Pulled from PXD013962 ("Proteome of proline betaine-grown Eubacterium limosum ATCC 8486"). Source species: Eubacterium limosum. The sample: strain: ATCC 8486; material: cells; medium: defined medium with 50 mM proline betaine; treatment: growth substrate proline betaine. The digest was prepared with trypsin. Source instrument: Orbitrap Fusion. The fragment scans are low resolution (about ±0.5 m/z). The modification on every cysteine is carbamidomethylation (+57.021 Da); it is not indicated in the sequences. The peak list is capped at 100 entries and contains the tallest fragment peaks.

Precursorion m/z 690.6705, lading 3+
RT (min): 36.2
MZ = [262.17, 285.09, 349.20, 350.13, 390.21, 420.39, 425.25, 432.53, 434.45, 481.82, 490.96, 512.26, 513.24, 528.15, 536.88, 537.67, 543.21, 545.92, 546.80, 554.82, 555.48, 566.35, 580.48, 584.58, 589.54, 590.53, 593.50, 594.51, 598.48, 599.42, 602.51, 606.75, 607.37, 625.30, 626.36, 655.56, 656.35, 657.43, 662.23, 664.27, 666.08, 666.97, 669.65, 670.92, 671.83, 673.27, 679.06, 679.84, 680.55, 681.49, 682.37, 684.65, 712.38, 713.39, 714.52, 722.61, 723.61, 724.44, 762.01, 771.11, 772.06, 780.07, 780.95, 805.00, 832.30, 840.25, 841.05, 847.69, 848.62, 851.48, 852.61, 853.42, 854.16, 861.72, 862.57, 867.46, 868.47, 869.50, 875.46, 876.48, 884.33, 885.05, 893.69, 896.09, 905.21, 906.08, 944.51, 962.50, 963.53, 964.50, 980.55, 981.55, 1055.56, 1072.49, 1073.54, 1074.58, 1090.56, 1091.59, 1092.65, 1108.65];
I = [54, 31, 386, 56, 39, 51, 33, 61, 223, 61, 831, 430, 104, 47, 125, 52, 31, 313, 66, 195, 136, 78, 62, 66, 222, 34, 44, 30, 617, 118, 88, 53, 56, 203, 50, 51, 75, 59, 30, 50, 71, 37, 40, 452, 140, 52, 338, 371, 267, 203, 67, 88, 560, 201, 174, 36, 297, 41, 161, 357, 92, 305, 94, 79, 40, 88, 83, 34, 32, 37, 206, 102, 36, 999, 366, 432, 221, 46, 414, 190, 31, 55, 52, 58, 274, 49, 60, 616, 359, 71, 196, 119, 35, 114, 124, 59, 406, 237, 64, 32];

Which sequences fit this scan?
{"HFPAIDWLQSYSLYSDK": 0.99}

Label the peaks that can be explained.
262.17: y2, 285.09: b2, 349.20: y3, 350.13: y3 M+1, 434.45: b7 2+, 490.96: b8 2+, 512.26: y4, 513.24: y4 M+1, 536.88: y9-H2O 2+, 545.92: y9 2+, 554.82: b9 2+, 566.35: b5, 589.54: b10-H2O 2+, 598.48: b10 2+, 602.51: y10 2+, 607.37: y5-H2O, 625.30: y5, 626.36: y5 M+1, 670.92: b11-H2O 2+, 679.84: b11 2+, 712.38: y6, 713.39: y6 M+1, 723.61: b12 2+, 771.11: b13-H2O 2+, 780.07: b13 2+, 852.61: b14-H2O 2+, 861.72: b14 2+, 867.46: b7, 868.47: b7 M+1, 875.46: y7, 876.48: y7 M+1, 905.21: b15 2+, 944.51: y8-H2O, 962.50: y8 or b16 2+, 980.55: b8, 981.55: b8 M+1, 1072.49: y9-H2O, 1073.54: y9-NH3, 1074.58: y9-NH3 M+1, 1090.56: y9, 1091.59: y9 M+1, 1108.65: b9

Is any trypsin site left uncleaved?
None present.

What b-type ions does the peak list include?
b2, b5, b7, b8, b9, b10, b11, b12, b13, b14 and b15.